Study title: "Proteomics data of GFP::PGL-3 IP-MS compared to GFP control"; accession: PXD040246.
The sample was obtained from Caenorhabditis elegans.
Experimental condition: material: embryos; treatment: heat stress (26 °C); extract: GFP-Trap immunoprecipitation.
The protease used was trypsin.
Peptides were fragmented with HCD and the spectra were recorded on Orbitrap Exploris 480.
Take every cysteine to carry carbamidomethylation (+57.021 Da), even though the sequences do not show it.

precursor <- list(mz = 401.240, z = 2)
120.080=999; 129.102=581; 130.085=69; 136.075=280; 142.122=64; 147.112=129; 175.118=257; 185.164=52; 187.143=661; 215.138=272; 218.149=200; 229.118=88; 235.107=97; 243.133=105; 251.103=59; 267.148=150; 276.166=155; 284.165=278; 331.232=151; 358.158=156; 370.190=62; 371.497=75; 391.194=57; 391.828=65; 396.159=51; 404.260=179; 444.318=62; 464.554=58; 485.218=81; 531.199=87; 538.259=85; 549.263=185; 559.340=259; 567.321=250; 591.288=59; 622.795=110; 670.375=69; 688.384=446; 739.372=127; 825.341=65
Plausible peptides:
  IEDILAK | confident, 99%
Calculated monoisotopic mass: 800.4644 Da
Share of listed intensity explained: 35%
Bonds covered: 6 of 6
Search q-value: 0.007
Source protein: GCF C-terminal domain-containing protein (mog-7, G5ECH1)
Taxon: Caenorhabditis elegans
Precursor neutral mass: 800.465 Da
Peak assignments:
129.102: y1-H2O
130.085: y1-NH3
147.112: y1
215.138: a2
218.149: y2
243.133: b2
331.232: y3
358.158: b3
444.318: y4
559.340: y5
670.375: y6-H2O
688.384: y6